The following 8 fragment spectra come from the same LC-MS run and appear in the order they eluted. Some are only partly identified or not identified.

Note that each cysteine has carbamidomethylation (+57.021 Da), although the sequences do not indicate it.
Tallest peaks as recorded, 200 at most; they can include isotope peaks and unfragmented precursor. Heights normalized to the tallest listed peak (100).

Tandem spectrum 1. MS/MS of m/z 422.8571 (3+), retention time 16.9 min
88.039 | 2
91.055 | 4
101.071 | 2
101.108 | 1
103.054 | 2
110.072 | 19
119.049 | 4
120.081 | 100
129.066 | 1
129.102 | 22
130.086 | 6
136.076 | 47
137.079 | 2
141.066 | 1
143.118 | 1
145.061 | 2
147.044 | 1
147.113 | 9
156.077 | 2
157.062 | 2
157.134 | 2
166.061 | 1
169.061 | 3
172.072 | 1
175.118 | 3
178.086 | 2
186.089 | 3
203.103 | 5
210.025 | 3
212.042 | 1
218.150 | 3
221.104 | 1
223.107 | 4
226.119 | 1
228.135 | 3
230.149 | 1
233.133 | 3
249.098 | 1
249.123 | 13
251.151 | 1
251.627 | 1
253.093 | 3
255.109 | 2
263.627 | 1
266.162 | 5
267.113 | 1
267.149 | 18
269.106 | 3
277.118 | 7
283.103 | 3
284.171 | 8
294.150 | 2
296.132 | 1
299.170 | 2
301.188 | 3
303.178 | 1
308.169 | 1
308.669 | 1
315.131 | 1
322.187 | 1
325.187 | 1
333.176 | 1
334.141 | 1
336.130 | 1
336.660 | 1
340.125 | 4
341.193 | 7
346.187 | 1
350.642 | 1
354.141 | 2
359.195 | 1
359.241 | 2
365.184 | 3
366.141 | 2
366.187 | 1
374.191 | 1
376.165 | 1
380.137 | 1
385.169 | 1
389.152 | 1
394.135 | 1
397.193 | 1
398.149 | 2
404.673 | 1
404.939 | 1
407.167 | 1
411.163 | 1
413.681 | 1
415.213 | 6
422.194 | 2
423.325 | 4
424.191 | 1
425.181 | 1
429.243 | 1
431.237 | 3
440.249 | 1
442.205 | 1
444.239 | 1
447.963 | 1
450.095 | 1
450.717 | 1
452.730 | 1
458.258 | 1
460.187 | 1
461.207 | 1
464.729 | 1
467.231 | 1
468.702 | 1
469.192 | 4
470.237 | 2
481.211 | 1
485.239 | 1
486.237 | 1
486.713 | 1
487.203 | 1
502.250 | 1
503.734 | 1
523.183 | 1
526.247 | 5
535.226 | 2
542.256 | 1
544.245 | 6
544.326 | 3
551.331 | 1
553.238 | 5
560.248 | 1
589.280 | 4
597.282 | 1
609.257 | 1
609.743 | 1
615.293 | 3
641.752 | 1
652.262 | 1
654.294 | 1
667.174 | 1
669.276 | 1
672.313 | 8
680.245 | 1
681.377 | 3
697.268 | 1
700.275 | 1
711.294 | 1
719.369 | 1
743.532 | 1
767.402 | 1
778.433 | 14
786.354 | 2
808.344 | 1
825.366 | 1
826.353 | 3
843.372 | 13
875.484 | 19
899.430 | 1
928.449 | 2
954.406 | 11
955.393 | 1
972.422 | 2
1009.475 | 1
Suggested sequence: FFEGNGAEMHK
ID confidence: 99%
Assignments: 120.081 -> Imm-F, 129.102 -> y1-H2O, 110.072 -> Imm-H, 267.149 -> a2, 843.372 -> y8, 249.123 -> internal-FE-CO, 954.406 -> y9-H2O, 147.113 -> y1, 672.313 -> y6, 284.171 -> y2, 277.118 -> internal-FE, 130.086 -> y1-NH3, 415.213 -> y3, 266.162 -> y2-H2O, 526.247 -> y4-H2O, 826.353 -> y8-NH3, 615.293 -> y5, 269.106 -> internal-MH, 398.149 -> internal-EMH, 786.354 -> y7, 101.071 -> internal-GA-CO, 972.422 -> y9, 336.660 -> y6(2+), 172.072 -> internal-GN, 129.066 -> internal-GA, 385.169 -> y7-NH3(2+), 413.681 -> y8-NH3(2+), 825.366 -> y8-H2O, 486.713 -> y9(2+), 334.141 -> internal-FEG, 101.108 -> Imm-K, 263.627 -> y4-H2O(2+), 597.282 -> y5-H2O, 481.211 -> b4, 955.393 -> y9-NH3, 380.137 -> internal-EMH-H2O, 389.152 -> internal-GAEM, 560.248 -> y10(2+)

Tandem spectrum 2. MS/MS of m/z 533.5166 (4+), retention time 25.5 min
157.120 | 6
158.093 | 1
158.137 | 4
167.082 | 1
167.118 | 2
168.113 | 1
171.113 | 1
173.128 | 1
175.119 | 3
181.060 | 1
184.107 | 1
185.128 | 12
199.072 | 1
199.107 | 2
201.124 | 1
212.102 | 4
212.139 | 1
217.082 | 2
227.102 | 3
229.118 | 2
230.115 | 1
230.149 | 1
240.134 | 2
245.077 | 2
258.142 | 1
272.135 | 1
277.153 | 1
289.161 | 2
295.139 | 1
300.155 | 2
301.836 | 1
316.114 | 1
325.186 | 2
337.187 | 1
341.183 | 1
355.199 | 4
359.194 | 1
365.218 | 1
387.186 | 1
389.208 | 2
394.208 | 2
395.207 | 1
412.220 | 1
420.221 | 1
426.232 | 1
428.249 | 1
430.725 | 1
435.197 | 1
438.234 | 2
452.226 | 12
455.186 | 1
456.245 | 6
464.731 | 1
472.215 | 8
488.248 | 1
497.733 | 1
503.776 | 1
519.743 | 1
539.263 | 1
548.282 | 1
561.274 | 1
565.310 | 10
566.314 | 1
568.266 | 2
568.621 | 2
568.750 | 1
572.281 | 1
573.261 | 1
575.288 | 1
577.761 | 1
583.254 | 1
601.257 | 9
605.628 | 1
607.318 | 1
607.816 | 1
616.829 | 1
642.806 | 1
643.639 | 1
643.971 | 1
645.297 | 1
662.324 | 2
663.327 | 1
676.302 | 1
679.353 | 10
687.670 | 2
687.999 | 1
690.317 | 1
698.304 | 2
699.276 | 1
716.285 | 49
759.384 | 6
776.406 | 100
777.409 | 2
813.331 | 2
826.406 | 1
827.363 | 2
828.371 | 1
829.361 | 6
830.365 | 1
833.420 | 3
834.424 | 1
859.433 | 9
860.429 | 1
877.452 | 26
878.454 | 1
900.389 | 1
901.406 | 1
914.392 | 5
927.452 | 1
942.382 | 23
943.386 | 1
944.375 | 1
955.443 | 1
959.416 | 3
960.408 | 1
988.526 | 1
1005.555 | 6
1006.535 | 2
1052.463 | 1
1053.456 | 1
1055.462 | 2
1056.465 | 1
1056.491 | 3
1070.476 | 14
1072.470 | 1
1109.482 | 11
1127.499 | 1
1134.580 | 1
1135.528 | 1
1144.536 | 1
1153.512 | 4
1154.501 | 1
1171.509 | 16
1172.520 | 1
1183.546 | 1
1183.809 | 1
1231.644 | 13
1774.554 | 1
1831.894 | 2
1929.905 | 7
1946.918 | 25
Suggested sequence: ALDEAREDPEKTPNIYNR
ID confidence: 99%
Assignments: 776.406 -> y6, 877.452 -> y7, 1946.918 -> y16, 1231.644 -> y10, 185.128 -> b2, 452.226 -> y3, 1109.482 -> b10-NH3, 679.353 -> y5, 565.310 -> y4, 472.215 -> internal-DEAR, 1929.905 -> y16-NH3, 1005.555 -> y8, 759.384 -> y6-NH3, 456.245 -> internal-PEKT, 212.102 -> internal-PN, 355.199 -> internal-PEK, 175.119 -> y1, 227.102 -> internal-PE, 245.077 -> internal-DE, 1831.894 -> y15, 217.082 -> internal-DE-CO, 777.409 -> y6+i, 229.118 -> internal-LD, 199.107 -> internal-TP, 662.324 -> y5-NH3, 289.161 -> y2, 325.186 -> internal-PNI, 167.118 -> b2-H2O, 300.155 -> b3, 607.816 -> y10-NH3(2+), 337.187 -> internal-PEK-H2O, 435.197 -> y3-NH3, 201.124 -> internal-LD-CO, 607.318 -> y10-H2O(2+), 878.454 -> y7+i, 272.135 -> y2-NH3, 988.526 -> y8-NH3, 341.183 -> internal-EKT-H2O, 359.194 -> internal-EKT, 158.093 -> y1-NH3, 548.282 -> y4-NH3, 566.314 -> y4+i, 212.139 -> internal-KT-H2O, 488.248 -> internal-PNIY, 426.232 -> internal-TPNI, 277.153 -> internal-IY, 230.149 -> internal-KT, 316.114 -> internal-DEA, 184.107 -> internal-PN-CO, 171.113 -> internal-TP-CO, 663.327 -> y5-NH3+i

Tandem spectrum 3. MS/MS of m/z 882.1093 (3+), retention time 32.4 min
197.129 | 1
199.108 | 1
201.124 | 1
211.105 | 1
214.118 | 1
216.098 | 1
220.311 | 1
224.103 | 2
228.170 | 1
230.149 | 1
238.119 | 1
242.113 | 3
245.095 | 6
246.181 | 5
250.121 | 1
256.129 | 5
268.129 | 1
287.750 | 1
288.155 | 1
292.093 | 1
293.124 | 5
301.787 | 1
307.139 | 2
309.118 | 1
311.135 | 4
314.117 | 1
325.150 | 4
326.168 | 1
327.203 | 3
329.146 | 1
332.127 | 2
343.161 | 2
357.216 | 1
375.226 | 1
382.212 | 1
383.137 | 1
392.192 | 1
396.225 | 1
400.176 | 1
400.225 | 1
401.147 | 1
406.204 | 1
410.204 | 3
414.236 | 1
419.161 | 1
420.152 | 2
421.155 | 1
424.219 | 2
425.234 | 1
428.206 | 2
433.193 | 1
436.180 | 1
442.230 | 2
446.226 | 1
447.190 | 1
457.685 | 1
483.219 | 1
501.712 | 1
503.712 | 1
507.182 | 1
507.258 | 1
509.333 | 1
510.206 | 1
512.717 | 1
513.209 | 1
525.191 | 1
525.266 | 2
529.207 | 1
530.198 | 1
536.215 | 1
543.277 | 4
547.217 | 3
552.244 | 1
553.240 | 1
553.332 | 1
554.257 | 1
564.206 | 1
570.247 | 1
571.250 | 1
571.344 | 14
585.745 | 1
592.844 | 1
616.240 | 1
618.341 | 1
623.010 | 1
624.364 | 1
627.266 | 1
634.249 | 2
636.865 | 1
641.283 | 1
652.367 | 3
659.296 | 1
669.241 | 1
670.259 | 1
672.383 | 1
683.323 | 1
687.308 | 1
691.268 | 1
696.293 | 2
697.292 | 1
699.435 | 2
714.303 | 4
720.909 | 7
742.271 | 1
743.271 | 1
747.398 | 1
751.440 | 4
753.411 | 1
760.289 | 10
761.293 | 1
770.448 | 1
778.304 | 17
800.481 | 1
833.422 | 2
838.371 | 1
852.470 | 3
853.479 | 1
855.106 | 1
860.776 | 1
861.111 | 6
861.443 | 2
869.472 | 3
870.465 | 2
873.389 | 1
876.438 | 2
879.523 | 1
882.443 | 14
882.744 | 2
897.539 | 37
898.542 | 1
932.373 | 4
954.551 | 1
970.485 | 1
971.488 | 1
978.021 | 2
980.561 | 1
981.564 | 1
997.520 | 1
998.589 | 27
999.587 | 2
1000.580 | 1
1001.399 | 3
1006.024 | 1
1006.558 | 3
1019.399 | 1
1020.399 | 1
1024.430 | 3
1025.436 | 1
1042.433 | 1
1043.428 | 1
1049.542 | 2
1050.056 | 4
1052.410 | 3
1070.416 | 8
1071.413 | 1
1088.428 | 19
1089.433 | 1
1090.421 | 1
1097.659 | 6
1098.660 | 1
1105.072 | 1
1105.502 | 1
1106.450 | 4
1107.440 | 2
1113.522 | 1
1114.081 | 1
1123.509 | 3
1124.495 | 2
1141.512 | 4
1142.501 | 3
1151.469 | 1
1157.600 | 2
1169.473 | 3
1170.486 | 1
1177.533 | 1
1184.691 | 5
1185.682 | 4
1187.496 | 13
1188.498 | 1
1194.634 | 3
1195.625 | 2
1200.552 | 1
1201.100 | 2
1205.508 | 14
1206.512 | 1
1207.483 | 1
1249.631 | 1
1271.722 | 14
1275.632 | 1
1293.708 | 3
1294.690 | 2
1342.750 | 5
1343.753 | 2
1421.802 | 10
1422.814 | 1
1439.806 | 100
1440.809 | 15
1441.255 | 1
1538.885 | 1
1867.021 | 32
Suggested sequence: M(+15.99)PSSQSGSPGSSVPASSVTPTKPVEVK
ID confidence: 95%
Assignments: 1439.806 -> y14, 897.539 -> y8, 1867.021 -> y19, 998.589 -> y9, 1088.428 -> b12-H2O, 778.304 -> b8, 1440.809 -> y14+i, 1205.508 -> b13, 1271.722 -> y12, 571.344 -> y5, 1187.496 -> b13-H2O, 1421.802 -> y14-H2O, 760.289 -> b8-H2O, 1097.659 -> y10, 245.095 -> b2, 246.181 -> y2, 1342.750 -> y13, 256.129 -> internal-PAS, 1184.691 -> y11, 932.373 -> b10, 1141.512 -> b13-CH4SO, 1106.450 -> b12, 543.277 -> internal-PASSVT, 714.303 -> b8-CH4SO, 547.217 -> b5, 327.203 -> internal-PTK, 652.367 -> internal-PTKPVE, 1001.399 -> b11-H2O, 242.113 -> internal-GSP, 876.438 -> prec-NH3(3+), 525.266 -> internal-PGSSVP, 634.249 -> b6, 224.103 -> internal-GSP-H2O, 699.435 -> y6, 343.161 -> internal-PASS, 1049.542 -> y22(2+), 332.127 -> b3, 442.230 -> internal-PASSV, 1343.753 -> y13+i, 999.587 -> y9+i, 326.168 -> internal-PVE, 329.146 -> internal-SGSP, 1188.498 -> b13-H2O+i, 691.268 -> b7, 1538.885 -> y15, 800.481 -> y7, 238.119 -> internal-PAS-H2O, 1006.024 -> y21(2+), 419.161 -> b4, 1105.072 -> y23-NH3(2+), 529.207 -> b5-H2O, 1098.660 -> y10+i, 1019.399 -> b11, 1206.512 -> b13+i, 401.147 -> b4-H2O, 1249.631 -> b26(2+), 980.561 -> y9-H2O, 483.219 -> b5-CH4SO, 199.108 -> internal-TP, 616.240 -> b6-H2O, 268.129 -> b3-CH4SO, 570.247 -> b6-CH4SO, 860.776 -> prec-CH4SO(3+), 553.332 -> y5-H2O, 216.098 -> internal-SQ, 314.117 -> b3-H2O, 228.170 -> y2-H2O, 530.198 -> b5-NH3, 997.520 -> y21-NH3(2+), 571.250 -> b6-CH4SO+i, 592.844 -> y11(2+), 879.523 -> y8-H2O, 1422.814 -> y14-H2O+i, 1089.433 -> b12-H2O+i, 375.226 -> y3, 981.564 -> y9-H2O+i, 357.216 -> y3-H2O, 898.542 -> y8+i, 230.149 -> internal-TK, 197.129 -> internal-VP, 201.124 -> internal-VT, 288.155 -> internal-SVT, 1020.399 -> b11+i, 761.293 -> b8-H2O+i

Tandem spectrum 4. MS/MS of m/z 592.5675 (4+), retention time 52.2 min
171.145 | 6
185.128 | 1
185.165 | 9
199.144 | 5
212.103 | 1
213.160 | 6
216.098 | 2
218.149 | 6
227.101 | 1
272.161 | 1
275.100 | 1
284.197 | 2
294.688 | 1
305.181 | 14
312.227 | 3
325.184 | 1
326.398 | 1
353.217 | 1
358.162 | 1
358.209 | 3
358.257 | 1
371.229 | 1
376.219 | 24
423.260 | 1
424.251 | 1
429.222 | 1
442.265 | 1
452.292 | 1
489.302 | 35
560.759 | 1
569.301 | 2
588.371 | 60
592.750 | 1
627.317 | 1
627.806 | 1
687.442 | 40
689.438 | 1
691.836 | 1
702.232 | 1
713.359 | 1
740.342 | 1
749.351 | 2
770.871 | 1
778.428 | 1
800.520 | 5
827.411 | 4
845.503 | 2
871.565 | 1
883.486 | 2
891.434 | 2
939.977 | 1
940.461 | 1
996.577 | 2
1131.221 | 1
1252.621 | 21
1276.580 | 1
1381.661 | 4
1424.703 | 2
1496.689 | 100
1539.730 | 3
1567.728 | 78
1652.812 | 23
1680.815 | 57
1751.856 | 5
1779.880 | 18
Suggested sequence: SQGRLPRPMNDEDALVVIASAK
ID confidence: 99%
Assignments: 1496.689 -> b13, 1567.728 -> b14, 588.371 -> y6, 1680.815 -> b15, 687.442 -> y7, 489.302 -> y5, 376.219 -> y4, 1652.812 -> a15, 1252.621 -> b11, 1779.880 -> b16, 305.181 -> y3, 185.165 -> internal-LV-CO, 218.149 -> y2, 213.160 -> internal-LV, 800.520 -> y8, 199.144 -> internal-VV, 1381.661 -> b12, 358.209 -> y4-H2O, 312.227 -> internal-LVV, 1539.730 -> a14, 216.098 -> b2, 284.197 -> internal-ALV, 569.301 -> b10(2+), 371.229 -> internal-VIAS, 185.128 -> internal-AL, 740.342 -> b13-NH3(2+), 272.161 -> internal-IAS, 778.428 -> b7-NH3, 939.977 -> b17(2+), 871.565 -> y9, 429.222 -> b4, 294.688 -> y6(2+)

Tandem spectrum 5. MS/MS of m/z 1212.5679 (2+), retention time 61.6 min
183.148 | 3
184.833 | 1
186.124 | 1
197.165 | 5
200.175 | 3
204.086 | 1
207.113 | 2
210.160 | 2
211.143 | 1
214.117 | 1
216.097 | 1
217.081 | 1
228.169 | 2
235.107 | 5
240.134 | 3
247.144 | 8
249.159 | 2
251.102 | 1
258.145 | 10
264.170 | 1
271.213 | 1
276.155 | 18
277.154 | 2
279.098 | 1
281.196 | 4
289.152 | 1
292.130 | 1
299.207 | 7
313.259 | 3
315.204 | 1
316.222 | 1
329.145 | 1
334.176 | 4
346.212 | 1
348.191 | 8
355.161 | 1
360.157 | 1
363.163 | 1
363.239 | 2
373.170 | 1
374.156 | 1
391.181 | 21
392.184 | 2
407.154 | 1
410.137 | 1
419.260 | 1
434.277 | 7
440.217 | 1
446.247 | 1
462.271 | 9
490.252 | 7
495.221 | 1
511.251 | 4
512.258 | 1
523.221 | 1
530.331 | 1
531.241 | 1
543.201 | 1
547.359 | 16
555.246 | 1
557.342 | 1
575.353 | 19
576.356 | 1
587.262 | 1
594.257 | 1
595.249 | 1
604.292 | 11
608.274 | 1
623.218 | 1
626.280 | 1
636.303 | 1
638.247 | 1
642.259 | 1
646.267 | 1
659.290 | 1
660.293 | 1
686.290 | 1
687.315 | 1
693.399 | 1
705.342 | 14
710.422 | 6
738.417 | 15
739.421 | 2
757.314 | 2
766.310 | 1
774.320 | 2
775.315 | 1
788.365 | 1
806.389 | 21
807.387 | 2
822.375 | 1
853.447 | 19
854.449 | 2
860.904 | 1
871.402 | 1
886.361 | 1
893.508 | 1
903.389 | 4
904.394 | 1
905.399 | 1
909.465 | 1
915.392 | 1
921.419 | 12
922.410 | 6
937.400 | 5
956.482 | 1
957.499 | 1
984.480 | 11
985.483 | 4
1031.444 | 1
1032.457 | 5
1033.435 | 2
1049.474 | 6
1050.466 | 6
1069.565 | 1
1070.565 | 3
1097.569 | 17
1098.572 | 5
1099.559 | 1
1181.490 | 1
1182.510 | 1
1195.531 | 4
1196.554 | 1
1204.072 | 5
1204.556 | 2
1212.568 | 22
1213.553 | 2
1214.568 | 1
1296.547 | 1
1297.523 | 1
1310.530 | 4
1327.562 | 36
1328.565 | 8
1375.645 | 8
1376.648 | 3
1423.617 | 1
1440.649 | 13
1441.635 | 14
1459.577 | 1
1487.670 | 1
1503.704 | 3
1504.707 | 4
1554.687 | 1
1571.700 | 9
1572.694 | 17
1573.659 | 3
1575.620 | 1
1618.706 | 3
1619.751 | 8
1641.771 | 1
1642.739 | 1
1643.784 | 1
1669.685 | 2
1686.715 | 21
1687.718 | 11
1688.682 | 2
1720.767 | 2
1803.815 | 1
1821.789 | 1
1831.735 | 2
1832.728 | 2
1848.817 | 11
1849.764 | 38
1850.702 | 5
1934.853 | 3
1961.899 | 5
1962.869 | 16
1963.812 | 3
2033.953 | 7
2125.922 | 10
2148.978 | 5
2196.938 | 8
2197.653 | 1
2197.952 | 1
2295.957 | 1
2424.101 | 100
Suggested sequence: KVAYLYDMIDYQDTTNVDEK
ID confidence: 99%
Assignments: 1849.764 -> y15, 1327.562 -> y11, 1212.568 -> prec(2+), 806.389 -> y7, 1686.715 -> y14, 391.181 -> y3, 853.447 -> b7, 575.353 -> b5, 276.155 -> y2, 1572.694 -> y13+i, 1097.569 -> b9, 547.359 -> a5, 1962.869 -> y16, 738.417 -> b6, 705.342 -> y6, 1440.649 -> y12, 921.419 -> y8, 984.480 -> b8, 1687.718 -> y14+i, 604.292 -> y5, 258.145 -> y2-H2O, 2125.922 -> y17, 1571.700 -> y13, 462.271 -> b4, 348.191 -> internal-AYL, 2196.938 -> y18, 1375.645 -> b11, 1328.565 -> y11+i, 434.277 -> a4, 299.207 -> b3, 490.252 -> y4, 2033.953 -> b17, 1049.474 -> y9, 710.422 -> a6, 235.107 -> internal-AY, 1032.457 -> y9-NH3, 2148.978 -> b18, 1098.572 -> b9+i, 334.176 -> internal-VAY, 1504.707 -> b12+i, 1310.530 -> y11-NH3, 511.251 -> internal-AYLY, 281.196 -> b3-H2O, 985.483 -> b8+i, 1376.648 -> b11+i, 1503.704 -> b12, 200.175 -> a2, 1669.685 -> y14-NH3, 249.159 -> internal-YL-CO, 807.387 -> y7+i, 392.184 -> internal-LYD, 228.169 -> b2, 854.449 -> b7+i, 277.154 -> internal-YL, 207.113 -> internal-AY-CO, 210.160 -> b2-H2O, 739.421 -> b6+i, 271.213 -> a3, 523.221 -> internal-LYDM, 587.262 -> y5-NH3, 440.217 -> internal-YLY, 373.170 -> y3-H2O, 1803.815 -> b15-NH3, 410.137 -> internal-YDM, 1423.617 -> y12-NH3, 2197.952 -> y18+i, 576.356 -> b5+i, 216.097 -> internal-TN, 555.246 -> internal-YLYD, 292.130 -> internal-YQ, 279.098 -> internal-YD, 407.154 -> internal-DYQ, 329.145 -> internal-NVD, 360.157 -> internal-DMI, 557.342 -> b5-H2O, 211.143 -> b2-NH3, 217.081 -> internal-DT, 214.117 -> internal-NV, 374.156 -> y3-NH3, 186.124 -> internal-NV-CO, 251.102 -> internal-YD-CO, 512.258 -> internal-AYLY+i

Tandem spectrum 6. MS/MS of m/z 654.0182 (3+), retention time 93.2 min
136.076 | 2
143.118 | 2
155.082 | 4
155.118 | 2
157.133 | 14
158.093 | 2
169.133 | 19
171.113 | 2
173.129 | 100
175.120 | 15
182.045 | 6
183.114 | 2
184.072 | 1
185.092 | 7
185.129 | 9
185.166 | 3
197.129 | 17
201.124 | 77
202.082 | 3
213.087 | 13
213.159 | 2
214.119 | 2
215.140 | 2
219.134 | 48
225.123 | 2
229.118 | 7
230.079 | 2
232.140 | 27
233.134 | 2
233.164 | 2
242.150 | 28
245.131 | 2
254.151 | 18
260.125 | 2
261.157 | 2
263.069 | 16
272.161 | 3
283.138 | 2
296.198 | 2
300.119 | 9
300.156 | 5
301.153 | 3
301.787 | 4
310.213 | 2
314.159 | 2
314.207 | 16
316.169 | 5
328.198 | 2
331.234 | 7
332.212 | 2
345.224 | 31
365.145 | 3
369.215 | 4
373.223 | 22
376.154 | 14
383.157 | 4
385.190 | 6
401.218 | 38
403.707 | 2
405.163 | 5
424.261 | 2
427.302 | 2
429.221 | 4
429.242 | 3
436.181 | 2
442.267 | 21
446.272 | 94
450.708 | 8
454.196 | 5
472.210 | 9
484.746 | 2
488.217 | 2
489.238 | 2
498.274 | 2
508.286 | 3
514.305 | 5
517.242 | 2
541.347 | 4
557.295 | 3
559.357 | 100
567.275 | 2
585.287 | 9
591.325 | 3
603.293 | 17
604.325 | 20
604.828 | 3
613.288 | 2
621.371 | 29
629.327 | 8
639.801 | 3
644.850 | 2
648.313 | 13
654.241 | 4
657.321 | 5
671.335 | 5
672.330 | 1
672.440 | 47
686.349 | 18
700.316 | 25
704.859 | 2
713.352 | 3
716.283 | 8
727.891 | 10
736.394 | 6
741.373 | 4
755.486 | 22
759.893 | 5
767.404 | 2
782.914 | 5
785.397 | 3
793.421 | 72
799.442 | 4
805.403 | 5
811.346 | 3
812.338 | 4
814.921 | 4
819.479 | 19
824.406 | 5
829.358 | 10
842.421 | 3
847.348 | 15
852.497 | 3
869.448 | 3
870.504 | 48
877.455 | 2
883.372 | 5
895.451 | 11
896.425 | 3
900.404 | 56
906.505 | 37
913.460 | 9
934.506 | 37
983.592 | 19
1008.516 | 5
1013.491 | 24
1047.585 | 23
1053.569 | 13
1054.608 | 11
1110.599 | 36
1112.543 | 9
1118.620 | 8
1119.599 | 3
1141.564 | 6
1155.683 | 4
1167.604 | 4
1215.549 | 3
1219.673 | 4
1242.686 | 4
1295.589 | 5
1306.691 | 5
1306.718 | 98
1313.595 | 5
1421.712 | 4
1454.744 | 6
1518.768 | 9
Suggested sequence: TVLQPDSTALDM(+15.99)LLTLGR
ID confidence: 99%
Assignments: 559.357 -> y5, 173.129 -> a2, 446.272 -> y4, 201.124 -> b2, 870.504 -> y8-CH4SO, 672.440 -> y6, 934.506 -> y8, 345.224 -> y3, 232.140 -> y2, 1047.585 -> y9, 442.267 -> b4, 819.479 -> y7, 983.592 -> y9-CH4SO, 254.151 -> internal-TLG-H2O, 314.207 -> b3, 175.120 -> y1, 376.154 -> internal-LDM(+15.99), 895.451 -> b9-H2O, 727.891 -> y14-CH4SO(2+), 1518.768 -> y14, 585.287 -> internal-PDSTAL, 913.460 -> b9, 300.119 -> internal-PDS, 1118.620 -> y10, 1141.564 -> b11, 759.893 -> y14(2+), 824.406 -> b8-H2O, 300.156 -> internal-ALD, 1306.691 -> y12, 541.347 -> y5-H2O, 1421.712 -> y13, 741.373 -> b7, 1219.673 -> y11, 814.921 -> y15-H2O(2+), 842.421 -> b8, 896.425 -> b9-NH3, 429.242 -> y4-NH3, 272.161 -> internal-TLG, 644.850 -> y12-H2O(2+), 158.093 -> y1-NH3, 183.114 -> b2-H2O, 489.238 -> internal-LDM(+15.99)L, 424.261 -> b4-H2O, 328.198 -> y3-NH3, 296.198 -> b3-H2O, 260.125 -> internal-STA

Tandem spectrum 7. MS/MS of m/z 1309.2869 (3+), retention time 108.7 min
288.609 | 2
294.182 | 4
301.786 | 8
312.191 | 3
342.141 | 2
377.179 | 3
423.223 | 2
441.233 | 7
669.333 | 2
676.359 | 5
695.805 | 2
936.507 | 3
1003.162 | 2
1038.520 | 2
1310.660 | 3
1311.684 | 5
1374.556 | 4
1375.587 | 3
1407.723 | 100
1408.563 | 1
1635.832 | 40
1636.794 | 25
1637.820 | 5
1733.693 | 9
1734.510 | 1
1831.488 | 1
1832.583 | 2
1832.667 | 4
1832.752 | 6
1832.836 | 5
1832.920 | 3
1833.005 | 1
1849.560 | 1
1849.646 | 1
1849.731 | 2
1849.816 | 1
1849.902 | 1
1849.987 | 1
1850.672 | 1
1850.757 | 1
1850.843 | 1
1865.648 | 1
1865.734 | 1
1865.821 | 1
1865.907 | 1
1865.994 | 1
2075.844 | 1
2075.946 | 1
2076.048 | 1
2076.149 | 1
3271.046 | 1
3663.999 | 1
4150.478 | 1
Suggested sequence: DYAESESNEHIVEFTVPITEPMPPNYFISVISDR
ID confidence: 60%
Assignments: 1407.723 -> y12, 1635.832 -> y14, 1733.693 -> b15-H2O, 441.233 -> internal-PITE, 676.359 -> y6, 1374.556 -> b12, 294.182 -> internal-PIT-H2O, 312.191 -> internal-PIT, 377.179 -> y3, 936.507 -> y8, 1038.520 -> y18(2+), 2076.048 -> y18, 1865.907 -> y16

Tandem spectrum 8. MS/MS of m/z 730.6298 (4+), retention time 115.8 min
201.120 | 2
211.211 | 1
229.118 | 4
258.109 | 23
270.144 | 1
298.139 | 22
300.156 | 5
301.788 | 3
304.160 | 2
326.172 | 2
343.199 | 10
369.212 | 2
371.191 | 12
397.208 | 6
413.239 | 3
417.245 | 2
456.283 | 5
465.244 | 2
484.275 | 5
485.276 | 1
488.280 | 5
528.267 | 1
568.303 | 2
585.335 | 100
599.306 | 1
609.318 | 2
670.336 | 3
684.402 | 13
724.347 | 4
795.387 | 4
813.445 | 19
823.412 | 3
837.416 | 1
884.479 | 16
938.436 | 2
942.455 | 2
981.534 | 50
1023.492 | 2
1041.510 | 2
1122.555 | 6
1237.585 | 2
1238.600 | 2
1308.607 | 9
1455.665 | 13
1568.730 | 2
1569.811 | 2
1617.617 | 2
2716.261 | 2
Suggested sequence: AADLIDALDVGMAHIVDAFPAEVPAIER
ID confidence: 90%
Assignments: 585.335 -> y5, 981.534 -> y9, 258.109 -> b3, 298.139 -> internal-PAE, 813.445 -> y7, 884.479 -> y8, 684.402 -> y6, 371.191 -> b4, 343.199 -> a4, 397.208 -> internal-PAEV, 484.275 -> b5, 488.280 -> y4, 456.283 -> a5, 300.156 -> internal-ADL, 229.118 -> internal-DL, 670.336 -> b7, 413.239 -> internal-ADLI, 1238.600 -> b13-H2O, 304.160 -> y2, 465.244 -> internal-HIVD, 568.303 -> y5-NH3, 417.245 -> y3, 326.172 -> internal-EVP, 599.306 -> b6, 485.276 -> b5+i

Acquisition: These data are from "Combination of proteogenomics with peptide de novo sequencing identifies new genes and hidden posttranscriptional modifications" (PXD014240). Species of origin: Sordaria macrospora. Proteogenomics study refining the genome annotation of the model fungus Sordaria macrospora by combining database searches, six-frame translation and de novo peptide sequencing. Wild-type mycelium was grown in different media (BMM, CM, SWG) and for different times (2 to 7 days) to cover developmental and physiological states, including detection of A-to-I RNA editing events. Sample details: strain: R19027 (wild type); genotype: wild type; genome: PRJNA391581; material: mycelium; time: 7 days; medium: BMM liquid medium; method: trypsin digestion, pH 8. Digested with trypsin.